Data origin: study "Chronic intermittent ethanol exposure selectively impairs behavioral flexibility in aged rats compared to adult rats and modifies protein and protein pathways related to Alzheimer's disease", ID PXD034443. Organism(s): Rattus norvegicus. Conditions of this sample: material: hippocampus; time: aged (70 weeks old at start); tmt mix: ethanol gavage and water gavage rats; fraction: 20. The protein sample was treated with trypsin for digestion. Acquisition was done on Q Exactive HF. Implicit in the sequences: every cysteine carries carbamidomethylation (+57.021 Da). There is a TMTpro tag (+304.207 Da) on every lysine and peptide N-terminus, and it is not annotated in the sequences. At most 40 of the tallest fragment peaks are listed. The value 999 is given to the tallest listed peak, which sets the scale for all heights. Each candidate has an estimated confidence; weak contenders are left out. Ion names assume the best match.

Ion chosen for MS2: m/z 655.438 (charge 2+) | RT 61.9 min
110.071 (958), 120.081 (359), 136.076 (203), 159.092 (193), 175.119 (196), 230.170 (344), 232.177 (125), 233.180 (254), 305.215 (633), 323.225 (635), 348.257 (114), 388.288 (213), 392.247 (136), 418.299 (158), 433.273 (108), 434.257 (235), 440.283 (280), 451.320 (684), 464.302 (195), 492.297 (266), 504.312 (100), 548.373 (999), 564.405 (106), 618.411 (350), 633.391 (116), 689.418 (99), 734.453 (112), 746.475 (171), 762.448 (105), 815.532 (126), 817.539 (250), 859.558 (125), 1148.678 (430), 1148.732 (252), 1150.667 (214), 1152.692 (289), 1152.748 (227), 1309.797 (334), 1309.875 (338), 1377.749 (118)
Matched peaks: 451.32 is y1, 305.22 is cleaved tag, 1309.88 is p, 746.48 is b5, 859.56 is b6, 633.39 is b4, 348.26 is a1, 433.27 is b2, 564.41 is y2
Suggested sequence: AGSLILK
Certainty: about even, 55%
Other candidates: IAGSIIK [less likely, 35%]
More than one sequence is compatible with the scan.